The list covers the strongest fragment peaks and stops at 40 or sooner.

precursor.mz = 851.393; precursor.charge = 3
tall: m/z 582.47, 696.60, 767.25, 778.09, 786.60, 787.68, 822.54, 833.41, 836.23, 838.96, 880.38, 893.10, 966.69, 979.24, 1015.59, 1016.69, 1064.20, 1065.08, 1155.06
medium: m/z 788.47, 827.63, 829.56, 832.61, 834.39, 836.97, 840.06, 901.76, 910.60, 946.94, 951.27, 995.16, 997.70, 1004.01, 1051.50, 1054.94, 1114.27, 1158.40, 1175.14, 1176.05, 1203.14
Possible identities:
#1 EIPYQHSDVFLNEVLDNIC[Methylthio]EK as its M+1 isotope 30%
#2 EIPYQHSDVFLN[Deamidated]EVLDNIC[Methylthio]EK 20%
A deamidated peptide is hard to tell from a heavier isotope of the unmodified one.
Observed mass: 2551.157 Da (M+1 peak)
Marked peaks (first sequence): 767.25 (y6); 836.23 (b14^2); 880.38 (y7); 893.10 (b15^2); 979.24 (y8); 1064.20 (b18^2); 1155.06 (y19^2); 1203.14 (b20^2)

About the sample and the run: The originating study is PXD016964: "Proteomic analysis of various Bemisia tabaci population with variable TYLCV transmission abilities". Origin (species): Bemisia tabaci. Experimental condition: material: whole adult insects; medium: cotton seedlings. Digestion was done with trypsin. Measurements were performed with LTQ Orbitrap Velos as the instrument. The fragment scans are low resolution (about ±0.5 m/z).